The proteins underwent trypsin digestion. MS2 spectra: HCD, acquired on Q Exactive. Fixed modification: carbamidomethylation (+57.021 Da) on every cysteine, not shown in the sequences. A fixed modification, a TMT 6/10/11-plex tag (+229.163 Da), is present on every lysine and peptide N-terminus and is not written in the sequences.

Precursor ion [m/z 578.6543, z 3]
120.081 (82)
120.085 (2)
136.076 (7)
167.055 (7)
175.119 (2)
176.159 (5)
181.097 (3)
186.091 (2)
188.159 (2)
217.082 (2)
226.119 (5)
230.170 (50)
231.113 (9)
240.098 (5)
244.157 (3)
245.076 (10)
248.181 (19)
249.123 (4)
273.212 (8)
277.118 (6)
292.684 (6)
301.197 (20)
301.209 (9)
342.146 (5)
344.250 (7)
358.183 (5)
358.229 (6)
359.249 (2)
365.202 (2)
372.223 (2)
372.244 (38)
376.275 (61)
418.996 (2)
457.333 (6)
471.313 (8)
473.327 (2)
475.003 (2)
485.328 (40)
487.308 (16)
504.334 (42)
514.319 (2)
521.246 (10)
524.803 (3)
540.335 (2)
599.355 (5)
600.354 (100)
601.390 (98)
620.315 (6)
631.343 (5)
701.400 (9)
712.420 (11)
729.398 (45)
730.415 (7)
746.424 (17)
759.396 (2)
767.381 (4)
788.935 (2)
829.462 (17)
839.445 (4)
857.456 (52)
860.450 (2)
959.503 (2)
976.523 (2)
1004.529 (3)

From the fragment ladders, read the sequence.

The precursor appears at m/z 578.6543 with charge 3+; its neutral mass is 1732.941 Da.

y series from the C-terminal end, starting value H2O + H+ (19.018):
y1 376.275: +357.257 = K(+229.16)
y2 504.334: +128.059 = Q
y3 601.390: +97.056 = P
Last y ion to whole peptide (MH+): 1132.56 = an unread stretch

b ions, from the N-terminus, starting at a proton (1.007):
b1 301.209: +300.202 = A with the terminal +229.16
b2 372.244: +71.035 = A
b3 485.328: +113.084 = L/I
b4 600.354: +115.026 = D
b5 729.398: +129.044 = E
b6 857.456: +128.058 = Q
b7 1004.529: +147.073 = F

Given the precursor mass, the b ion at 1004.529 and the y ion at 601.390 break bonds that are 129.04 apart: E

Peptide: AALDEQFEPQK | calculated mass: 1732.940 Da. These steps cannot tell L from I.

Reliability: 99%
Peaks accounted for:
y1 +K 376.28
y2 +Q 504.33
y3 +P 601.39
y3^2+ 301.20
b1 +A 301.21
b2 +A 372.24
b3 +L 485.33
b4 +D 600.35
b5 +E 729.40
b6 +Q 857.46
b7 +F 1004.53
y1-NH3 359.25
y2-NH3 487.31
y2-NH3^2+ 244.16
y3-NH3^2+ 292.68
y4-H2O 712.42
b6-H2O 839.45
a1 273.21
a2 344.25
a3 457.33
a5 701.40
a6 829.46
a7 976.52
int(DE-CO) 217.08
int(PQ) 226.12
int(DE) 245.08
int(FE-CO) 249.12
int(FE) 277.12
imm F 120.08
whole tag 230.17